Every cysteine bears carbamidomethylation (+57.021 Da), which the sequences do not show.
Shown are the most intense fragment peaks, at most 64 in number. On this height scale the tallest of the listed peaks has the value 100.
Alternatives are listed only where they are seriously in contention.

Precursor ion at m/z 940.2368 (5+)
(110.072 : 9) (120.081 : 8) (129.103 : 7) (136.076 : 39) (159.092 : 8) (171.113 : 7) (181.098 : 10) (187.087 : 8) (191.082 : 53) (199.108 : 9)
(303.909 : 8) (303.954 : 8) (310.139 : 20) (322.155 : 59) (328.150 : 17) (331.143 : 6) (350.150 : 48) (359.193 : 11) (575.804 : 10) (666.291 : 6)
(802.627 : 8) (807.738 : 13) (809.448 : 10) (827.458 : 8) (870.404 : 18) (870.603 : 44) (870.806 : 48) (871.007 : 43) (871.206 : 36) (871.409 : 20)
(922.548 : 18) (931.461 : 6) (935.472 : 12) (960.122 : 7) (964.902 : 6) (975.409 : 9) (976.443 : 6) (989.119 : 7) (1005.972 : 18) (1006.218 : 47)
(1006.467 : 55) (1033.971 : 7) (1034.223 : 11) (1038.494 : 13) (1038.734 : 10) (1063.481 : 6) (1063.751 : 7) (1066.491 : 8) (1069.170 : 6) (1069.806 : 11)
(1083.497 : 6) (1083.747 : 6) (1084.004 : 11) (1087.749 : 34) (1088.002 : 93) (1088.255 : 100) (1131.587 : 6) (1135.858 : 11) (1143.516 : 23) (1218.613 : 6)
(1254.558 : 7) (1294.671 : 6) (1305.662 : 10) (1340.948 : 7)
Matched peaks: 359.193 (y3); 666.291 (y5); 975.409 (y8); 1143.516 (y10); 807.738 (y21^3+); 1340.948 (y35^3+); 870.404 (y38^5+); 350.150 (b2); 129.103 (y1-H2O); 1254.558 (y11-NH3); 322.155 (a2); 310.139 (int(PPD)); 328.150 (int(PTE)); 110.072 (immonium H); 120.081 (immonium F); 136.076 (immonium Y); 159.092 (immonium W); 870.603 (y38^5+ M+1); 870.806 (y38^5+ M+2); 871.007 (y38^5+ M+3)
ID: YWPTEPGEYAVHVICDDEDIRDSPFIAHIQPAPPDCFPDK [tentative]

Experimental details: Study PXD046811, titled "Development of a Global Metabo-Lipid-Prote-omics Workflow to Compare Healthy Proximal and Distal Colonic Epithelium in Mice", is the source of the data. The sample under study is from Mus musculus. Conditions of this sample: genotype: wild type; health: healthy. The digestion used trypsin. The instrument in this experiment was Q Exactive HF-X; ions were fragmented by HCD.